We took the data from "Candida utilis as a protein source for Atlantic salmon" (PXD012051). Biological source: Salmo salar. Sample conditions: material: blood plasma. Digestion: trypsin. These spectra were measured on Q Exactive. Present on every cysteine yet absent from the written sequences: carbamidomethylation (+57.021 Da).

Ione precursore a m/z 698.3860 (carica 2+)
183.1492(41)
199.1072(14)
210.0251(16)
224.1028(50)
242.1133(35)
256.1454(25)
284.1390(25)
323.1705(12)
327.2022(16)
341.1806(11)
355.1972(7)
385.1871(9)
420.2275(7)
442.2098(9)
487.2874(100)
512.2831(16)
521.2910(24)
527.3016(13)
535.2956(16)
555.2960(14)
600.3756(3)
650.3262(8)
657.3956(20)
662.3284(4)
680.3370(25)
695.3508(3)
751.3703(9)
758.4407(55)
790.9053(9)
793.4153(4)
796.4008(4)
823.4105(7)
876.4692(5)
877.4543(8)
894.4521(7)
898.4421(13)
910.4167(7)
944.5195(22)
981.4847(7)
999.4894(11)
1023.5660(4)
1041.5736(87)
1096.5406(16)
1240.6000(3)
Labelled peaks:
  487.2874 y5
  600.3756 y6
  657.3956 y7
  758.4407 y8
  944.5195 y9
  1041.5736 y10
  521.2910 y10^2
  242.1133 b3
  355.1972 b4
  796.4008 b8
  1023.5660 y10-H2O
  512.2831 y10-H2O^2
  224.1028 b3-H2O
  327.2022 a4
  256.1454 int PW-CO
  284.1390 int PW
  341.1806 int PGSV
  385.1871 int PWT
  442.2098 int PWTG
  555.2960 int PWTGL
Sequences that fit: {"GSPLPWTGLPGSVK": 0.99}
Formula: C65H102N16O18
Calculated mass: 1394.7558 Da
Mass error: +1.2 ppm
Bonds covered: 7 of 13
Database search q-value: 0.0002
From protein: Fish-egg lectin (FEL, B5X7U2)
Protein's organism: Salmo salar
Precursor neutral mass: 1394.757 Da
Specificity: one end was not made by the enzyme
Residues whose order the peaks leave open: G1-P3, P10-K14